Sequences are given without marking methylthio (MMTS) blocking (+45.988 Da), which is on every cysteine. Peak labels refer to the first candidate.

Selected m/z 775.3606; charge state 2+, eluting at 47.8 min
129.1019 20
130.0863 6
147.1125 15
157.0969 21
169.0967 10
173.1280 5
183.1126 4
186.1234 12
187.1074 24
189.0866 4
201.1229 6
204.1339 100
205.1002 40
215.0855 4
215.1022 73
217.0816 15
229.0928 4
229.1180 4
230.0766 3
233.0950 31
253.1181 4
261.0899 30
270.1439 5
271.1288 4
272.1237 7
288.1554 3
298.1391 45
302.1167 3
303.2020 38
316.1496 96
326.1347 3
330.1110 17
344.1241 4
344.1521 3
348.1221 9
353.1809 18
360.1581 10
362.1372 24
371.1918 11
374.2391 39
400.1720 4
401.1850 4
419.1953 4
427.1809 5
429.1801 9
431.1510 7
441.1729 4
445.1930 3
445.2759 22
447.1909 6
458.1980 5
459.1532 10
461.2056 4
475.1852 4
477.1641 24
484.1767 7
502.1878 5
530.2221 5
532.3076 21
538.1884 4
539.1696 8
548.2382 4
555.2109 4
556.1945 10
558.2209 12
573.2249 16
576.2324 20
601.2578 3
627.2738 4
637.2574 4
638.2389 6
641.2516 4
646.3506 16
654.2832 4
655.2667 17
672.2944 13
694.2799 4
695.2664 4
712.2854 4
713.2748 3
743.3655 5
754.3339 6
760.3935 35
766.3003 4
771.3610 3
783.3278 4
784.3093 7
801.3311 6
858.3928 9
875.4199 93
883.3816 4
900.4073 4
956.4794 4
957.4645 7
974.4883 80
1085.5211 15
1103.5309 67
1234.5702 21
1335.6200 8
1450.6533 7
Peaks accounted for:
147.1125 y_1
204.1339 y_2
303.2020 y_3
374.2391 y_4
445.2759 y_5
532.3076 y_6
646.3506 y_7
760.3935 y_8
875.4199 y_9
974.4883 y_10
1103.5309 y_11
1234.5702 y_12
1335.6200 y_13
1450.6533 y_14
215.1022 b_2
316.1496 b_3
447.1909 b_4
576.2324 b_5
129.1019 y_1-H2O
130.0863 y_1-NH3
186.1234 y_2-H2O
743.3655 y_8-NH3
858.3928 y_9-NH3
956.4794 y_10-H2O
957.4645 y_10-NH3
1085.5211 y_11-H2O
298.1391 b_3-H2O
429.1801 b_4-H2O
558.2209 b_5-H2O
187.1074 a_2
288.1554 a_3
419.1953 a_4
548.2382 a_5
157.0969 int VG
189.0866 int DT-CO
201.1229 int EV-CO
205.1002 int TM-CO
215.0855 int TM-H2O
217.0816 int DT
229.0928 int NN
229.1180 int EV
230.0766 int DN
233.0950 int TM
261.0899 int ME
330.1110 int DTM-H2O
344.1241 int TME-H2O
348.1221 int DTM
360.1581 int MEV
362.1372 int TME
431.1510 int DNNS
461.2056 int TMEV
475.1852 int MEVD
477.1641 int DTME
Top candidate: VDTMEVDNNSAAVGK
Posterior probability: 99%
Mods: none | Molecular formula: C62H104N18O26S | Monoisotopic mass: 1548.7090 Da | Error: -1.5 ppm | Source protein: Uncharacterized protein (AXG93_4360s1130, A0A176W1C0) | Protein positions: 142-156 | Organism: Marchantia polymorpha

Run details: The sample was prepared from Marchantia polymorpha. Digestion of the proteins employed trypsin. Fragment spectra were generated by HCD and measured on Orbitrap Exploris 480.